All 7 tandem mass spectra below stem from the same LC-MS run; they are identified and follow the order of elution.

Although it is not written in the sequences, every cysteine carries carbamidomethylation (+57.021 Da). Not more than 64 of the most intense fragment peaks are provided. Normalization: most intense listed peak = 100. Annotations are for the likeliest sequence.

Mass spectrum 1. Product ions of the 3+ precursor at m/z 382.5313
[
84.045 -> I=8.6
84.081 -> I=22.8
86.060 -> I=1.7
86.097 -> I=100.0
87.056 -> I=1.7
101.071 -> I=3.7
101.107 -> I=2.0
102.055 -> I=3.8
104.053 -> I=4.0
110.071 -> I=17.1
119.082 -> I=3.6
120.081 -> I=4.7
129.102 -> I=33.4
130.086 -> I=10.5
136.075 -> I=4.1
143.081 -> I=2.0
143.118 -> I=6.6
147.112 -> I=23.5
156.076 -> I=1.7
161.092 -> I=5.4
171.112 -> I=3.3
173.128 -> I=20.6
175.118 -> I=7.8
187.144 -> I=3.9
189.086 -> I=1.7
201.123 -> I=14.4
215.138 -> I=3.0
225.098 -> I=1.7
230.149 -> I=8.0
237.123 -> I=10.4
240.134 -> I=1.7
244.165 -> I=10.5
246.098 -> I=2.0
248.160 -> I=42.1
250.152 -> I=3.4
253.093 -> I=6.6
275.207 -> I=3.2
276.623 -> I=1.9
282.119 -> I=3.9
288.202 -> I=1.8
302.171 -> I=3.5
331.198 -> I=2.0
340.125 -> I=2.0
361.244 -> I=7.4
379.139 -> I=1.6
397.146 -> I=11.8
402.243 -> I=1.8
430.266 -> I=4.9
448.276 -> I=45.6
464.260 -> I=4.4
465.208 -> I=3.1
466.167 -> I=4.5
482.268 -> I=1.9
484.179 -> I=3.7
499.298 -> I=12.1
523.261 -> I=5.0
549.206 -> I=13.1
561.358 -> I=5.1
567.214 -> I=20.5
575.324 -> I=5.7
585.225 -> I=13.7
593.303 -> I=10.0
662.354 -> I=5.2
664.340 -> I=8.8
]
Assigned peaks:
- y1, 147.112
- y2, 248.160
- y3, 361.244
- y4, 448.276
- y5, 561.358
- b3, 282.119
- b4, 397.146
- b5, 484.179
- b6, 585.225
- y1-H2O, 129.102
- y1-NH3, 130.086
- y2-H2O, 230.149
- y4-H2O, 430.266
- b4-H2O, 379.139
- b5-H2O, 466.167
- b6-H2O, 567.214
- internal ST-CO, 161.092
- internal IS-CO, 173.128
- internal TI-CO, 187.144
- internal ST, 189.086
- internal IS, 201.123
- internal TI, 215.138
- internal SH, 225.098
- internal HD, 253.093
- internal STI, 302.171
- internal SHD, 340.125
- K-NH3 immonium, 84.081
- L/I immonium, 86.097
- K immonium, 101.107
- H immonium, 110.071
Matches:
#1 GSHDSTISLTK (near certain)
Cleavages seen: 8 of 10

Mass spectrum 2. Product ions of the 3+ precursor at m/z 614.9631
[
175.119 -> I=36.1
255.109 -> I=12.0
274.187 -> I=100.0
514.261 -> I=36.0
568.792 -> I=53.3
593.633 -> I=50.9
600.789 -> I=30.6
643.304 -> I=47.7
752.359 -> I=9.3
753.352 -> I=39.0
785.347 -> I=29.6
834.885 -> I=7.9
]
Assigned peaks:
- y1, 175.119
- y2, 274.187
- y9++, 600.789
- b4, 514.261
- b5, 643.304
- b12++, 785.347
- b13++, 834.885
- y9-CH4SO++, 568.792
- b2-NH3, 255.109
- prec-CH4SO+++, 593.633
Matches:
#1 DRLEEVREHM(ox)EEVR (very likely)
Cleavages seen: 4 of 13

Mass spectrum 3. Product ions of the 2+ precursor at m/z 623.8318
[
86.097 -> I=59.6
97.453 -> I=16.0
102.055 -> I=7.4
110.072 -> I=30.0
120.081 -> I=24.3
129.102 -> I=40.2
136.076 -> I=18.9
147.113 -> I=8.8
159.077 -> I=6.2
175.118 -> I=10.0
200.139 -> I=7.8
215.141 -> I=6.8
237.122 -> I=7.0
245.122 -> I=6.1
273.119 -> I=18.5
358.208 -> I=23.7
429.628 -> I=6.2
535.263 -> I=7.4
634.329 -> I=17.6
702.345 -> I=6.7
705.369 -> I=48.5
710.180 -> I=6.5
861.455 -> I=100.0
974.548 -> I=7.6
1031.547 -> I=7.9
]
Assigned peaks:
- y1, 175.118
- y4, 535.263
- y5, 634.329
- y6, 705.369
- y8, 861.455
- y9, 974.548
- y10, 1031.547
- b2, 159.077
- b4, 273.119
- a4, 245.122
- L/I immonium, 86.097
Matches:
#1 SAGGIGVAVSCIR (near certain)
Cleavages seen: 8 of 12

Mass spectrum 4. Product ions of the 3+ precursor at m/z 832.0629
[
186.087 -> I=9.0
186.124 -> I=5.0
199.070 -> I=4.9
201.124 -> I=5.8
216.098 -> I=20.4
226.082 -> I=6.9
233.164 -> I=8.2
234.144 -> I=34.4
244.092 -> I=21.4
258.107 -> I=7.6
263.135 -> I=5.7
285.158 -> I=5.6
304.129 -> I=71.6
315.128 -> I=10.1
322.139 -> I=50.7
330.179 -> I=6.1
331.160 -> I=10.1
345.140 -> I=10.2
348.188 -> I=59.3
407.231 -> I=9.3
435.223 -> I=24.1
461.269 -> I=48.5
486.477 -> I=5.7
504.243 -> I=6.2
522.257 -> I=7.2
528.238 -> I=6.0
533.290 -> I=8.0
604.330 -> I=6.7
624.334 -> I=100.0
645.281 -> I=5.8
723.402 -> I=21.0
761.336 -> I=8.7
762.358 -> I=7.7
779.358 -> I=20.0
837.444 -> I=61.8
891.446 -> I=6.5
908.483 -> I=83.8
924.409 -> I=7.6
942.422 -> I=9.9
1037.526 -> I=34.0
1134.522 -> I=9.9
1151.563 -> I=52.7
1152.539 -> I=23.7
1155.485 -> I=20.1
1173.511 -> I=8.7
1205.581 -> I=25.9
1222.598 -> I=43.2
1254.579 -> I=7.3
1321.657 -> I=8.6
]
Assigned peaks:
- y2, 234.144
- y3, 348.188
- y4, 461.269
- y5, 624.334
- y6, 723.402
- y7, 837.444
- y8, 908.483
- y9, 1037.526
- y10, 1151.563
- y11, 1222.598
- y12, 1321.657
- b3, 322.139
- b4, 435.223
- b5, 522.257
- b7, 779.358
- b8, 942.422
- b11, 1173.511
- y3-H2O, 330.179
- y3-NH3, 331.160
- y8-NH3, 891.446
- y11-NH3, 1205.581
- b3-H2O, 304.129
- b5-H2O, 504.243
- b7-H2O, 761.336
- b8-H2O, 924.409
- b11-H2O, 1155.485
- a4, 407.231
- internal AN, 186.087
- internal LS, 201.124
- internal SQ, 216.098
- internal NE-H2O, 226.082
- internal NE, 244.092
- internal QE, 258.107
- internal VAN, 285.158
- internal ANE, 315.128
- internal SQE, 345.140
Matches:
#1 SSFLSQEYSGSVANEANVYLNSK (near certain)
Cleavages seen: 16 of 22

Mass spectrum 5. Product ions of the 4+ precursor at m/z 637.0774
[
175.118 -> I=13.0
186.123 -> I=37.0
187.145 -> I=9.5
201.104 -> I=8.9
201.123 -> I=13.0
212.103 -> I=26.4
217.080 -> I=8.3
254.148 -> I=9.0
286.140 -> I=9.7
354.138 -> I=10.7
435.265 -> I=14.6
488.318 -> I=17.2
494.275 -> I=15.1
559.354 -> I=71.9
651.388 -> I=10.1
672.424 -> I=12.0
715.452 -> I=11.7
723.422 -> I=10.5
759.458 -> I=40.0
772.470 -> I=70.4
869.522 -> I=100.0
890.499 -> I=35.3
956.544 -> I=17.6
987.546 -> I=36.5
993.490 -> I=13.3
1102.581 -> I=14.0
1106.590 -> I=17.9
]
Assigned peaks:
- y1, 175.118
- y4, 488.318
- y5, 559.354
- y7, 715.452
- y8, 772.470
- y9, 869.522
- y9++, 435.265
- y10, 956.544
- b2, 201.123
- b3-H2O, 254.148
- internal PGG, 212.103
- internal SE, 217.080
Matches:
#1 VTASEPLETM(ox)GSEGALSPGGVASLLR (very likely)
Cleavages seen: 8 of 25
Another precursor seems to contribute: GIDPMSLDLLAK [z=2] - b3 286.140, y7 759.458, y8 890.499, y10 1102.581

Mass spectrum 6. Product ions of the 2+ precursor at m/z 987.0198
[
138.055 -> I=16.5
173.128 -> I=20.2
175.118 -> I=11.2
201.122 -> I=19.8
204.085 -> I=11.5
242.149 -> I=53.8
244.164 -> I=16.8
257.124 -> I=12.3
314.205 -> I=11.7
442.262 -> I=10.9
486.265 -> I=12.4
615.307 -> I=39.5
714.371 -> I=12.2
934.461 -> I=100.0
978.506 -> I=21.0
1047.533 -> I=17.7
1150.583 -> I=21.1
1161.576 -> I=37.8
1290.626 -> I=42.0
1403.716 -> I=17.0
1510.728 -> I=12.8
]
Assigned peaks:
- y2, 244.164
- y4, 486.265
- y5, 615.307
- y6, 714.371
- y8, 934.461
- y9, 1047.533
- y10, 1161.576
- y11, 1290.626
- y12, 1403.716
- b2, 201.122
- b3, 314.205
- b4, 442.262
- a2, 173.128
- prec-NH3++, 978.506
- internal LQ, 242.149
- internal QQ, 257.124
Matches:
#1 SILQQLENIGYVEQNPK (near certain)
Cleavages seen: 12 of 16
Protein: 40S ribosomal protein S19, putative (PBANKA_0522800, A0A509AGL9)
Residues: 125-141

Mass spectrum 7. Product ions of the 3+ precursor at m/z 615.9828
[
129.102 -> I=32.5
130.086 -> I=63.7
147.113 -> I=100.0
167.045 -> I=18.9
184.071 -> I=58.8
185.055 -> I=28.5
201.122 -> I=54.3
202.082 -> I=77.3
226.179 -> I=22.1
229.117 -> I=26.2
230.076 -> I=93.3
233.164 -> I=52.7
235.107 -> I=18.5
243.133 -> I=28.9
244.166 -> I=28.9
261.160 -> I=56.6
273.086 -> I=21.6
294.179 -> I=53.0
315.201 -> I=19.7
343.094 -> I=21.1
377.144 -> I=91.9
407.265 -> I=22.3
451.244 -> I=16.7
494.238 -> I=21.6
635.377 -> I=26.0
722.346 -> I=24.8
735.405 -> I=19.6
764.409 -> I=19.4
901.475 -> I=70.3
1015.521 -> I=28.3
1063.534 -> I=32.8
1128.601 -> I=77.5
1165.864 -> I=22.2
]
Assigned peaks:
- y1, 147.113
- y2, 294.179
- y3, 407.265
- y5, 635.377
- y6, 764.409
- y7, 901.475
- y7++, 451.244
- y8, 1015.521
- y9, 1128.601
- y12++, 735.405
- b2, 230.076
- b3, 377.144
- y1-H2O, 129.102
- y1-NH3, 130.086
- a2, 202.082
- internal EV-CO, 201.122
- internal EV, 229.117
- internal FL-CO, 233.164
- internal LE, 243.133
- internal FL, 261.160
- internal LNHE, 494.238
Matches:
#1 NDFLEVLNHELDLFK (near certain)
Cleavages seen: 10 of 14
Protein: Merozoite surface protein 1 (PBANKA_0831000, A0A509ALB2)
Residues: 1474-1488

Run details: The protease used was trypsin. Which instrument? Q Exactive Plus.